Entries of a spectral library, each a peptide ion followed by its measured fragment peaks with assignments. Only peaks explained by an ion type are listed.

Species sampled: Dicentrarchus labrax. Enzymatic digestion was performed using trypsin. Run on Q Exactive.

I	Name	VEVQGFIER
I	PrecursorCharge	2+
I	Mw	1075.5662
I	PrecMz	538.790
peak,Product m/z,Abund,Annotation
1,84.045,251,immonium E-18
2,86.097,1000,immonium L/I
3,101.071,204,immonium Q
4,102.055,106,immonium E
5,120.081,87,immonium F
6,175.119,72,y1
7,186.087,32,int. QG
8,201.123,262,a2
9,211.108,41,b2-18
10,215.139,81,int. IE-28
11,228.134,80,int. VQ
12,229.118,448,b2
13,243.134,70,int. IE
14,328.186,32,b3
15,400.219,45,y3-17
16,417.246,35,y3
17,621.335,215,y5
18,732.366,51,y6-17
19,749.393,154,y6
20,848.461,144,y7
Chance of being right: 0.98

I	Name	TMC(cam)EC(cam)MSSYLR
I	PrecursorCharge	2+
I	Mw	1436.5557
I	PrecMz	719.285
peak,Product m/z,Abund,Annotation
1,102.055,87,immonium E
2,104.053,115,immonium M
3,133.043,1000,immonium C(cam)
4,136.076,217,immonium Y
5,175.119,320,y1
6,205.100,777,a2
7,233.095,260,b2
8,262.085,281,int. C(cam)E-28
9,272.070,98,int. C(cam)E-18
10,288.202,87,y2
11,290.080,305,int. C(cam)E
12,379.109,68,int. C(cam)MS
13,393.126,153,b3
14,450.110,166,int. C(cam)EC(cam)
15,451.267,72,y3
16,538.298,178,y4
17,594.236,76,y9-18^2
18,603.240,81,y9^2
19,625.330,688,y5
20,756.369,569,y6
21,916.401,892,y7
22,1027.423,101,y8-18
23,1045.442,657,y8
24,1205.471,703,y9
Chance of being right: 0.99

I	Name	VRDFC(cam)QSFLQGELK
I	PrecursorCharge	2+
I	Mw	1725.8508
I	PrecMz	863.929
peak,Product m/z,Abund,Annotation
1,120.081,313,immonium F
2,129.102,652,y1-18
3,130.086,463,y1-17
4,133.043,121,immonium C(cam)
5,147.113,1000,y1
6,186.087,140,int. QG
7,239.150,151,b2-17
8,242.150,146,int. LQ
9,242.187,90,y2-18
10,260.197,729,y2
11,315.129,151,int. QGE
12,371.203,143,b3
13,429.233,152,y4-17
14,446.260,531,y4
15,557.292,229,y5-17
16,574.320,178,y5
17,669.815,89,b11^2
18,678.303,103,b5
19,687.403,139,y6
20,806.359,101,b6
21,854.928,132,precursor-18^2
22,893.393,266,b7
23,1012.466,226,a8
24,1040.459,490,b8
25,1125.551,275,a9
26,1153.547,486,b9
27,1209.589,111,y10
28,1253.606,130,a10
29,1281.600,366,b10
30,1310.637,86,a11
31,1338.622,92,b11
32,1439.668,221,a12
33,1467.671,550,b12
34,1580.761,157,b13
Chance of being right: 0.99